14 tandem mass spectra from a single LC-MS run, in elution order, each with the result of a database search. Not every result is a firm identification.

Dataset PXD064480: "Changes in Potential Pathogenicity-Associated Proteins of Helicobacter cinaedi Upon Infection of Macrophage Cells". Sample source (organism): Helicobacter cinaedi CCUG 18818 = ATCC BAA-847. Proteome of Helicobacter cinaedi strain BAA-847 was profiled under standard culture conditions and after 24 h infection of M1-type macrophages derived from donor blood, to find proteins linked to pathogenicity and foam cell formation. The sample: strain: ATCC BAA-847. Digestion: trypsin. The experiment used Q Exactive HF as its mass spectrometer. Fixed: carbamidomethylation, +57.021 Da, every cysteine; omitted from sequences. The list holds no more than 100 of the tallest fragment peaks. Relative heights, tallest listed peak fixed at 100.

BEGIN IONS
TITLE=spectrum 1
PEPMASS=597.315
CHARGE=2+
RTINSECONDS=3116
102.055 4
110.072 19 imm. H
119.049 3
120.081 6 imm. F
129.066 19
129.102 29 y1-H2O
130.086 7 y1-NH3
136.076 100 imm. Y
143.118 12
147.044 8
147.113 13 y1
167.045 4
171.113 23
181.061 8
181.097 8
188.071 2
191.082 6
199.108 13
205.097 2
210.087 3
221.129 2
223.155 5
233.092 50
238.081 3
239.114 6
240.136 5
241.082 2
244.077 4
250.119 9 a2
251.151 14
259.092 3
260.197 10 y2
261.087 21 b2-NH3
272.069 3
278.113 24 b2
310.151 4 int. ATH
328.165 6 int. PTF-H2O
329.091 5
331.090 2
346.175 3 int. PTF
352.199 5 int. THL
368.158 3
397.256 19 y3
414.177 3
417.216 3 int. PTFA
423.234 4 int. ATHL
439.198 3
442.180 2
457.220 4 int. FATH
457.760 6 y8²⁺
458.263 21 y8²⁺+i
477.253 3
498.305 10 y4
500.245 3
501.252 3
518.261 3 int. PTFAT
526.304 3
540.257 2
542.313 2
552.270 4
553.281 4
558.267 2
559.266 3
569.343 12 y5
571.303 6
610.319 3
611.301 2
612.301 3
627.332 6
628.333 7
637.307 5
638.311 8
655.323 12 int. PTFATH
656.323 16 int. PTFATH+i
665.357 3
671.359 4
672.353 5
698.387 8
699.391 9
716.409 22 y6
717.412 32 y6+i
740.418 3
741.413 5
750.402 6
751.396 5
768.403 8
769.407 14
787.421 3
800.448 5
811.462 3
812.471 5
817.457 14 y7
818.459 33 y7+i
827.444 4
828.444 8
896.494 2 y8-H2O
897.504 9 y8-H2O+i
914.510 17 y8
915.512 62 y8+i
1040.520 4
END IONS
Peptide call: YNPTFATHLK selected as M+2
Confidence in the match: very strong
Intensity explained: 58%; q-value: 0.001; Precursor neutral mass: 1192.615 Da (M+2 peak)

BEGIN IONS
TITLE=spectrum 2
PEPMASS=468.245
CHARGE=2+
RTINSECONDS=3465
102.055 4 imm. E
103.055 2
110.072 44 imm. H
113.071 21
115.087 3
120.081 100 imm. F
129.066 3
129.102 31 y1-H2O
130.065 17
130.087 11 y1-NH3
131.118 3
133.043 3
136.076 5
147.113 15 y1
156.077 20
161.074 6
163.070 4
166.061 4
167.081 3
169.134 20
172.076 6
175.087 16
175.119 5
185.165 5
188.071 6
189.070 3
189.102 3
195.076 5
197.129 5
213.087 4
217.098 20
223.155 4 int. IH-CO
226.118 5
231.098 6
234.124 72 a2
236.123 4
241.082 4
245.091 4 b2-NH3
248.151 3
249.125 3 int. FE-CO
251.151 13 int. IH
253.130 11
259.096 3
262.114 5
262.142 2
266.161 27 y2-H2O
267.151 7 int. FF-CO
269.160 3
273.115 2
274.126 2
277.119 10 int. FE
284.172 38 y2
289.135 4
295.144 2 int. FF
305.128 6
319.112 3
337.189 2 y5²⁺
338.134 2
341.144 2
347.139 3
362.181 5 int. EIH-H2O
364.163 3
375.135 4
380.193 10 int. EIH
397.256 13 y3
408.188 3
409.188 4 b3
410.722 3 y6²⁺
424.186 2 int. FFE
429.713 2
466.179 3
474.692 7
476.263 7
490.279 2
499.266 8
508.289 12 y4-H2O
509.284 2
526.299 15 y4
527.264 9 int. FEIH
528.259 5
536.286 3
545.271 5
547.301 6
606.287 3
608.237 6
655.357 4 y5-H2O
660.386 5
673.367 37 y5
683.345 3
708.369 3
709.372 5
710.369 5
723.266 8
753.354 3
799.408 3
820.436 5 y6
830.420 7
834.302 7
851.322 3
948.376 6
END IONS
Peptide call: NFFEIHK selected as M+1
Confidence in the match: very strong
Intensity explained: 57%; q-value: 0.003; Precursor neutral mass: 934.475 Da (M+1 peak)

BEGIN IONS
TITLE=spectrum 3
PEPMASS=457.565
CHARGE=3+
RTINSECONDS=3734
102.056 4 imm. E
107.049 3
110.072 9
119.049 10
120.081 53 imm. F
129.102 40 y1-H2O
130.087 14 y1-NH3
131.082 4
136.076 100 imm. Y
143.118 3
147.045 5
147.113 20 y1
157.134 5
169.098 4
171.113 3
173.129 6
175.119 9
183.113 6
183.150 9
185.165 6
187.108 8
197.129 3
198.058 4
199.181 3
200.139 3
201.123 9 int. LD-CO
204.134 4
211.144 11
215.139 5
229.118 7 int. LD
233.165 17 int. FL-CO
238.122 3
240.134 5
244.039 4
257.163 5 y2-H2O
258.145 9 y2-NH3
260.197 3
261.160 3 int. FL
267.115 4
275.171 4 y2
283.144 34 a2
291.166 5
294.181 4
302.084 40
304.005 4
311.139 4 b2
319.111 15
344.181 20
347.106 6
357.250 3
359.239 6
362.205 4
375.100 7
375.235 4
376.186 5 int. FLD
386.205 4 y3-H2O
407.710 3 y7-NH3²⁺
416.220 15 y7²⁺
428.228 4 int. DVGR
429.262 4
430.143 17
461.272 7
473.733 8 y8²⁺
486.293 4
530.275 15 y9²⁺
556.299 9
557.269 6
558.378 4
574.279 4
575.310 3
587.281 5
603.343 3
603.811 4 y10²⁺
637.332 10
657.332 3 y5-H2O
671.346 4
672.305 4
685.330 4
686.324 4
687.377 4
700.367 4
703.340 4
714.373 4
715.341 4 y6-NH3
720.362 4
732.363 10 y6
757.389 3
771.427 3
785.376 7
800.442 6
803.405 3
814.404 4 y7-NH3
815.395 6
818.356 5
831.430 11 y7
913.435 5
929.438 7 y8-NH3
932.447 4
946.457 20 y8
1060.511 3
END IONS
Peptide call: YFLDVGRDEQK selected as M+1
Confidence in the match: very strong
Intensity explained: 51%; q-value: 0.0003; Precursor neutral mass: 1369.673 Da (M+1 peak)

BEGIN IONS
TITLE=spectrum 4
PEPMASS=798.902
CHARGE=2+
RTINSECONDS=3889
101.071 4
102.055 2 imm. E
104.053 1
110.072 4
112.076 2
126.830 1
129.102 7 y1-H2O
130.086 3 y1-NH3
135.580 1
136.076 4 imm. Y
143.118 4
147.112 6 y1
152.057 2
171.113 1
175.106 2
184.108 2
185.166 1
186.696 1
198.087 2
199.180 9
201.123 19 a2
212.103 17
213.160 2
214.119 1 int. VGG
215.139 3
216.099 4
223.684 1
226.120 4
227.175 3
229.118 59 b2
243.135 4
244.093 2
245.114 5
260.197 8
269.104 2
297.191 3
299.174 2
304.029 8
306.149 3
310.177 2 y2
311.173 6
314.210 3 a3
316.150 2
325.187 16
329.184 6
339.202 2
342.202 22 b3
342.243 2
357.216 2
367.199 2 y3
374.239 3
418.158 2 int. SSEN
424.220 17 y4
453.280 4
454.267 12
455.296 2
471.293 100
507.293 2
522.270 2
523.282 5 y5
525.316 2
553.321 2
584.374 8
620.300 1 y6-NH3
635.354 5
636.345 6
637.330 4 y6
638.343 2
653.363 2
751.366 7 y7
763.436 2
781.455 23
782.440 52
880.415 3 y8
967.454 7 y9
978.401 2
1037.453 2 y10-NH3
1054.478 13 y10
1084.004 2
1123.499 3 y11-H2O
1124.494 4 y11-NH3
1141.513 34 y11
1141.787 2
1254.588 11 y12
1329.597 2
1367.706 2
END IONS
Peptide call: VEIISSSENNVGGYK selected as M+1
Confidence in the match: very strong
Intensity explained: 39%; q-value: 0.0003; Precursor neutral mass: 1595.789 Da (M+1 peak)

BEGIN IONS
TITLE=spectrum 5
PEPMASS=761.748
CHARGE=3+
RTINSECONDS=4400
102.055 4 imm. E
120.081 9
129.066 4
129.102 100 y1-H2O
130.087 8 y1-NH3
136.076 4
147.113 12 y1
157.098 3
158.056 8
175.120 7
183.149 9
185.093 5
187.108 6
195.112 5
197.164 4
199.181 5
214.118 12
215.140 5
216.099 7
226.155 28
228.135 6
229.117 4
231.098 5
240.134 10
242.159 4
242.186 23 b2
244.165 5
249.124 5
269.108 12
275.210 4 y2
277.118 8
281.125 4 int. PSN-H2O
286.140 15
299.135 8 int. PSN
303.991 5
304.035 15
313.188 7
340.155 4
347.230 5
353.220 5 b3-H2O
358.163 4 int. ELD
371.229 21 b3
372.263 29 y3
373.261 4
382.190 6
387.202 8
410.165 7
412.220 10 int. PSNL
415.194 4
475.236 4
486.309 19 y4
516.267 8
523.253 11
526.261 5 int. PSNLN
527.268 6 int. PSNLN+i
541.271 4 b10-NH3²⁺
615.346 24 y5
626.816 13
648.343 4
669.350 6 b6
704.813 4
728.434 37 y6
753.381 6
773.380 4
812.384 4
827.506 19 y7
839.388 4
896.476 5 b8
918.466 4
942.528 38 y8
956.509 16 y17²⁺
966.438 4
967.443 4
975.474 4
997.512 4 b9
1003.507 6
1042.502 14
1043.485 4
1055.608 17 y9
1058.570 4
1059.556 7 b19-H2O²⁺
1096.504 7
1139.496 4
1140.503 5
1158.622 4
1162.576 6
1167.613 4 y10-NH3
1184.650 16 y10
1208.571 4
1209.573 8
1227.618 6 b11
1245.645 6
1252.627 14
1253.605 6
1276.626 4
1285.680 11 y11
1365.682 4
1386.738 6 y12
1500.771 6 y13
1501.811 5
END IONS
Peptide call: IKEPSNLNTTELDVIENPKK selected as M+1
Confidence in the match: very strong
Intensity explained: 52%; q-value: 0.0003; Precursor neutral mass: 2282.222 Da (M+1 peak)

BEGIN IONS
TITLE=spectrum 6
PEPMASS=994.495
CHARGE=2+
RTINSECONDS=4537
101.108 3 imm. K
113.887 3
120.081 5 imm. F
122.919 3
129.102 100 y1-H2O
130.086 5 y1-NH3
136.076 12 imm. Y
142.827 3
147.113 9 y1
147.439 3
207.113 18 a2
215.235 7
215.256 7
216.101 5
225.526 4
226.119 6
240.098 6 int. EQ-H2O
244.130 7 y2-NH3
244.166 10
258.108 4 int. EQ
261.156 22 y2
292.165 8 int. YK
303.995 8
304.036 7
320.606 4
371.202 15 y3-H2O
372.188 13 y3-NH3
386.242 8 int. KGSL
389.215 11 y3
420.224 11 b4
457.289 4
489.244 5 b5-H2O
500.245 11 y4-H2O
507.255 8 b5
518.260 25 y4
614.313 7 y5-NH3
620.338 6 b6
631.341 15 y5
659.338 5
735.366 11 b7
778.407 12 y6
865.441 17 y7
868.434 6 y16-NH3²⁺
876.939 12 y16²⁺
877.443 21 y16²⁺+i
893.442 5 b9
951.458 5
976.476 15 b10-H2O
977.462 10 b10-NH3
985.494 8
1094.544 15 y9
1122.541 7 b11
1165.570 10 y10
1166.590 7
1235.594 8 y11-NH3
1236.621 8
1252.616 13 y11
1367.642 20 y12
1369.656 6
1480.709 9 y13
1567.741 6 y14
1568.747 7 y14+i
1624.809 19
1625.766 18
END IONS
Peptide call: AYKGSLDSATQSFLEQNK selected as M+1
Confidence in the match: very strong
Intensity explained: 79%; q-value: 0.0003; Precursor neutral mass: 1986.975 Da (M+1 peak)

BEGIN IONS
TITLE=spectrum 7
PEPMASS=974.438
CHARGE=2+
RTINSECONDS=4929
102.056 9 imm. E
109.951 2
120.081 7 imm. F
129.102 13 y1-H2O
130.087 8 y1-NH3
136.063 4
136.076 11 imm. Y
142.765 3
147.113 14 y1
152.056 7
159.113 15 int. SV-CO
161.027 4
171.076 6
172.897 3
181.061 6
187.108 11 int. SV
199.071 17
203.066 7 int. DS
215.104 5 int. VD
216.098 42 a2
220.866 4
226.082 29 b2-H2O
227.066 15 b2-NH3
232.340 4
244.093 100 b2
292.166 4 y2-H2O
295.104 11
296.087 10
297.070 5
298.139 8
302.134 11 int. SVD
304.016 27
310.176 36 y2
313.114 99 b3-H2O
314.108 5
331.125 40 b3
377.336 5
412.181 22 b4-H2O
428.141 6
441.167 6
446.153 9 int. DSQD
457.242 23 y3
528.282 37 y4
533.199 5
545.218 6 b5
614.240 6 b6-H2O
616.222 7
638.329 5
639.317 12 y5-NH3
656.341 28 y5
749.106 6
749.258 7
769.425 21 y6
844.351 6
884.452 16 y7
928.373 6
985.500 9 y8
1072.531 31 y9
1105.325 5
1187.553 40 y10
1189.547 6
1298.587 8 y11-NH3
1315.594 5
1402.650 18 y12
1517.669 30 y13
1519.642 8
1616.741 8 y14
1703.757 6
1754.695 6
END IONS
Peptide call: NESVDSQDSTDIQAFYK selected as M+1
Confidence in the match: very strong
Intensity explained: 78%; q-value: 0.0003; Precursor neutral mass: 1946.861 Da (M+1 peak)

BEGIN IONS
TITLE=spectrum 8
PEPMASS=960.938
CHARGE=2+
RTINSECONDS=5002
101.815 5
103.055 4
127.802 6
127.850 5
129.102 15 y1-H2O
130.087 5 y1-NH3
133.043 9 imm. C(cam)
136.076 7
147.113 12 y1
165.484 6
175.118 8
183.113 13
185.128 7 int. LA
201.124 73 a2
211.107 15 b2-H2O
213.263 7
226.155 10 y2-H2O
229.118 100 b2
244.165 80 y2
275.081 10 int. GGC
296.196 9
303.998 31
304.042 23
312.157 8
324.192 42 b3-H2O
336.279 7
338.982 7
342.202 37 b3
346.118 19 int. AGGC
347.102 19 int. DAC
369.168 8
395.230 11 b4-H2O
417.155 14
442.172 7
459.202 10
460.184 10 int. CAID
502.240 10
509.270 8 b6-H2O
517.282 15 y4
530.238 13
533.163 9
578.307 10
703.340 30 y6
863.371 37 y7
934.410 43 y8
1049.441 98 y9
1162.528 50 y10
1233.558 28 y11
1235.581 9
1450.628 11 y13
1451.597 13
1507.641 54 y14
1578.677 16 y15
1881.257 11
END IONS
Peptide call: EVLAGGCAIDACGECLPK selected as M+1
Confidence in the match: very strong
Intensity explained: 77%; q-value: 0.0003; Precursor neutral mass: 1919.861 Da (M+1 peak)

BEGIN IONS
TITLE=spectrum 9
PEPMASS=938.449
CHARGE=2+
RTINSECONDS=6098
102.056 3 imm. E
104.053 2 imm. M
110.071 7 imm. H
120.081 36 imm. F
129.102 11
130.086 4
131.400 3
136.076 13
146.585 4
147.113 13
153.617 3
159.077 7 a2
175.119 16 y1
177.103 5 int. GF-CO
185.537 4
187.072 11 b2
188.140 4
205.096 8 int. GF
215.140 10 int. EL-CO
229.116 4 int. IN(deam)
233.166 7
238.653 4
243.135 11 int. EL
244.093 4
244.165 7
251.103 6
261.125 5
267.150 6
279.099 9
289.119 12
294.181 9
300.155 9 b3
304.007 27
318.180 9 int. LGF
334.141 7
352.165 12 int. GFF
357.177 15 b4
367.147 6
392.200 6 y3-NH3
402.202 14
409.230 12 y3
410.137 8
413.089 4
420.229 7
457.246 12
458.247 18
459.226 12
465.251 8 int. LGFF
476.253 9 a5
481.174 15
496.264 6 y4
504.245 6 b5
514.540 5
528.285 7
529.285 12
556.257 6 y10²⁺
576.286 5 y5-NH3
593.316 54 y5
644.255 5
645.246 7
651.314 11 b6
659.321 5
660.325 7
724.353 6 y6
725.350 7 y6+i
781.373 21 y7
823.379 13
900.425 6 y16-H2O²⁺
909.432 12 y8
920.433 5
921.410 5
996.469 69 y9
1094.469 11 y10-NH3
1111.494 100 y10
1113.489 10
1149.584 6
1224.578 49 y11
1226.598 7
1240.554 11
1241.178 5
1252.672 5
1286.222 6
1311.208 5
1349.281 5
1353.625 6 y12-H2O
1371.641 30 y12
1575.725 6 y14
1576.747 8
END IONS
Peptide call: GELGFFIN(deam)SQGMPSPHR selected as M+1
Confidence in the match: strong
Intensity explained: 61%; Precursor neutral mass: 1874.883 Da (M+1 peak)

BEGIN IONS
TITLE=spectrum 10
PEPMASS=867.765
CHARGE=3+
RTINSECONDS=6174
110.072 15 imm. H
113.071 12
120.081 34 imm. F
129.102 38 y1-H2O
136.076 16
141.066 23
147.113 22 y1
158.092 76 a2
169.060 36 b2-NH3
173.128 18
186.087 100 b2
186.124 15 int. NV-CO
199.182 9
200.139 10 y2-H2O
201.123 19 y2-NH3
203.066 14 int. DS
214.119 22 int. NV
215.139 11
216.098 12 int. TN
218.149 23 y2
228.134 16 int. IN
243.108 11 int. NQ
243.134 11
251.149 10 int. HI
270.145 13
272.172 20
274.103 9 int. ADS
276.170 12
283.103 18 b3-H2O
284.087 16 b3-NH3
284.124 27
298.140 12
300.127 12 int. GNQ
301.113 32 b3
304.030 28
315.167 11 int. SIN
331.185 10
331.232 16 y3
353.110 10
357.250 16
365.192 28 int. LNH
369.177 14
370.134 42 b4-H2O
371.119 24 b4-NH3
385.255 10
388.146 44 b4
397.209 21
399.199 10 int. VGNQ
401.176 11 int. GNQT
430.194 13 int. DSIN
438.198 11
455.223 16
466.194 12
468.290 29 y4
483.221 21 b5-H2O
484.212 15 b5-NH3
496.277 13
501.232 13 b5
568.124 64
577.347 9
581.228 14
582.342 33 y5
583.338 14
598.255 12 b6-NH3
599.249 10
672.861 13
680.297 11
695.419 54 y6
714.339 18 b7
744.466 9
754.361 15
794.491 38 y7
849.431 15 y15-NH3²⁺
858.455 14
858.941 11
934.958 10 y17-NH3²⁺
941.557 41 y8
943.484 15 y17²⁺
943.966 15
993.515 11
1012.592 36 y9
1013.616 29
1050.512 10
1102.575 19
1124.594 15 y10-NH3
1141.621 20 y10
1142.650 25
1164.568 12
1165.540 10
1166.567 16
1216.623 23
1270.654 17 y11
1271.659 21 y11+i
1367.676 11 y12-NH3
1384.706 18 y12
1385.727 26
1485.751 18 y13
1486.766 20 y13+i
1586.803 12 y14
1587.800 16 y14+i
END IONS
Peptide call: NADSINVGNQTTNEEAFVLNHIAK selected as M+2
Confidence in the match: weak
Close rivals: NADSINVGN(deam)QTTNEEAFVLNHIAK selected as M+1 [very weak]; NADSINVGNQTTN(deam)EEAFVLNHIAK selected as M+1 [very weak]; NADSINVGNQ(deam)TTNEEAFVLNHIAK selected as M+1 [very weak]
Precursor neutral mass: 2600.273 Da (M+2 peak)

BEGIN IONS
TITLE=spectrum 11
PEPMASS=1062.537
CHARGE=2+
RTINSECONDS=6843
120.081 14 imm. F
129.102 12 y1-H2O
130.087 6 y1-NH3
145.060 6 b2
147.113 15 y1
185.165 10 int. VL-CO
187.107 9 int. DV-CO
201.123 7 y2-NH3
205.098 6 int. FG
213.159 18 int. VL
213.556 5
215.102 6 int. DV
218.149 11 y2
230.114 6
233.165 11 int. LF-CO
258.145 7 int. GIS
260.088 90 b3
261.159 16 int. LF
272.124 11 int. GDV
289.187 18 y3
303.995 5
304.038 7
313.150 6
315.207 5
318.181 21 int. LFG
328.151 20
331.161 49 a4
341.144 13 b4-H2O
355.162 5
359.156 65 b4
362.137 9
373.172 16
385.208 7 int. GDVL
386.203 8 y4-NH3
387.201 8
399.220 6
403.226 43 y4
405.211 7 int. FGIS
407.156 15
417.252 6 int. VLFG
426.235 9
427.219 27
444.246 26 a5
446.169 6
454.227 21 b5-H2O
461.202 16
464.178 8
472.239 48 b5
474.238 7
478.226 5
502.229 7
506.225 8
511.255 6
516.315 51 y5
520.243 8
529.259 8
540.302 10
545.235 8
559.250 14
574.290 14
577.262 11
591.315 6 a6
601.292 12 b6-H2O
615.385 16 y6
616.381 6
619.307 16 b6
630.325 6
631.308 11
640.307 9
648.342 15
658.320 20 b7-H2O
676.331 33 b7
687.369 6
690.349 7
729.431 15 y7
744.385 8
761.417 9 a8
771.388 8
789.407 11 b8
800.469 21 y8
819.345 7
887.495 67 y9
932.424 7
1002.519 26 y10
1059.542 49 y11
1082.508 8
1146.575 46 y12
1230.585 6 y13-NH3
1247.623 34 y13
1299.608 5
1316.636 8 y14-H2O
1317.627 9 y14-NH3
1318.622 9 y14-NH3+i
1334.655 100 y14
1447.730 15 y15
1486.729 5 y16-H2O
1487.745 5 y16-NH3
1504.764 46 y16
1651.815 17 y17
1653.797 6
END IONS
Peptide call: SGDVLFGISTSGN(deam)SANVLNAAK selected as M+1
Confidence in the match: strong
Intensity explained: 76%; Precursor neutral mass: 2123.059 Da (M+1 peak)

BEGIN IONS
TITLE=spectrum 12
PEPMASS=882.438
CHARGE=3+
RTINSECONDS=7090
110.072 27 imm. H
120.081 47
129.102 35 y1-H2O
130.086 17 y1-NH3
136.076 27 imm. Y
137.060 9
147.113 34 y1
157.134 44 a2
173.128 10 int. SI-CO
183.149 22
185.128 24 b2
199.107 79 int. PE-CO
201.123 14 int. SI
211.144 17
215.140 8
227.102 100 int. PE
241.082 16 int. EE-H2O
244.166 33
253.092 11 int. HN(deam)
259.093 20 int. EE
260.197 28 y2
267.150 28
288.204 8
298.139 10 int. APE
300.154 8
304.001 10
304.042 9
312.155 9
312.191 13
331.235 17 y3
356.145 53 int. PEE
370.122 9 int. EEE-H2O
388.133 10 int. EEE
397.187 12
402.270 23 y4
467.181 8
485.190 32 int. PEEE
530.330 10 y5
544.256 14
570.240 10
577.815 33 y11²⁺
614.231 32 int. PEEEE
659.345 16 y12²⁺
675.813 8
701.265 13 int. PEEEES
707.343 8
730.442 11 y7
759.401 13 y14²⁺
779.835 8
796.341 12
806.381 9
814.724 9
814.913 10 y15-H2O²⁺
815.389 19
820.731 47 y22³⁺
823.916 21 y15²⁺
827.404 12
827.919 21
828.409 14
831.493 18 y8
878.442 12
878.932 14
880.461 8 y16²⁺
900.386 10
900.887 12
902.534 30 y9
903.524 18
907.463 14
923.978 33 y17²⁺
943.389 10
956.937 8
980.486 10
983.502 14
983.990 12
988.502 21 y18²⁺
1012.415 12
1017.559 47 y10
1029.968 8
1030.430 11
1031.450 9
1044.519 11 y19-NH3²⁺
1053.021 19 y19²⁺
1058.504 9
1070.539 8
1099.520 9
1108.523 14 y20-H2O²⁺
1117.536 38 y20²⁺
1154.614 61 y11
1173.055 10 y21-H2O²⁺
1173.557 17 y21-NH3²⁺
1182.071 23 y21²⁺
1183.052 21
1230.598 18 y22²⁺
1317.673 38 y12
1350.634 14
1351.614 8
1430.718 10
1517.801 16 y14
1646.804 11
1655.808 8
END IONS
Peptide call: IAPEEEESIESLYHN(deam)ATSLQAALK selected as M+1
Confidence in the match: strong
Intensity explained: 66%; Precursor neutral mass: 2644.292 Da (M+1 peak)

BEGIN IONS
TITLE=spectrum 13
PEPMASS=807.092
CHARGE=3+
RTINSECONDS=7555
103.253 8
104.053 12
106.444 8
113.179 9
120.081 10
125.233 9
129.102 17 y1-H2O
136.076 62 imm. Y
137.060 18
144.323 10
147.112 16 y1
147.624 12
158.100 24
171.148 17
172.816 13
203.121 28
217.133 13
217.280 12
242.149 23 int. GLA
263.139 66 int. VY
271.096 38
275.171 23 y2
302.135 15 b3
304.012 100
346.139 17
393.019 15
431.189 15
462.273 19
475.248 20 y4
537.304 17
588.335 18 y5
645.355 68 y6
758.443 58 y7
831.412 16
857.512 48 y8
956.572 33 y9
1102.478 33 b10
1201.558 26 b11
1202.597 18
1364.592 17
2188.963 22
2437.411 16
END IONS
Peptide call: VDSVLEN(deam)TNEVYVVVIGLAEQK
Confidence in the match: weak
Close rivals: VDSVLENTN(deam)EVYVVVIGLAEQK [weak]
Precursor neutral mass: 2418.254 Da

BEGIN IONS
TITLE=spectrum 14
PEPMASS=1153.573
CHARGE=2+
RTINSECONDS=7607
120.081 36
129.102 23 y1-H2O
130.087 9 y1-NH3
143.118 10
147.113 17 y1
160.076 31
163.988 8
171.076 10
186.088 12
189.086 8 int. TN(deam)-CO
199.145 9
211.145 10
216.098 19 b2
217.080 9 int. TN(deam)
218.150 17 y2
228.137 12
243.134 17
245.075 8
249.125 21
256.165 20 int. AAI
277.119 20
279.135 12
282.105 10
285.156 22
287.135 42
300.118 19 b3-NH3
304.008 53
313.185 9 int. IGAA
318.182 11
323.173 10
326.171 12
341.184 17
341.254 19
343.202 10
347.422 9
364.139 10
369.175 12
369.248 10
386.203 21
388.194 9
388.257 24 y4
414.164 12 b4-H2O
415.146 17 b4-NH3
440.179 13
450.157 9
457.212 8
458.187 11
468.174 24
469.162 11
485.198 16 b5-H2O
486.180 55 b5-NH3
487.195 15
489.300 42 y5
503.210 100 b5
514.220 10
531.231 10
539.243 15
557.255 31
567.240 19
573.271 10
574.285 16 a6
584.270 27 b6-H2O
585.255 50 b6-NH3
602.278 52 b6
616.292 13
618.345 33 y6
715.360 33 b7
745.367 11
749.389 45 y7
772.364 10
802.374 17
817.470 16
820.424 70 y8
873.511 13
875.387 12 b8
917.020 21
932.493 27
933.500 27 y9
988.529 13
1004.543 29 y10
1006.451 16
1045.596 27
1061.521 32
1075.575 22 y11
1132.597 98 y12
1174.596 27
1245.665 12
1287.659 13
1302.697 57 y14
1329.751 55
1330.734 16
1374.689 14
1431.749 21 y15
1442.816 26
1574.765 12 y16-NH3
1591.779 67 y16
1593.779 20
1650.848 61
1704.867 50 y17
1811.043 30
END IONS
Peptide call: NTTN(deam)AVICEGIGAAIAMETGIAK
Confidence in the match: weak
Close rivals: N(deam)TTNAVICEGIGAAIAMETGIAK [weak]
Precursor neutral mass: 2305.131 Da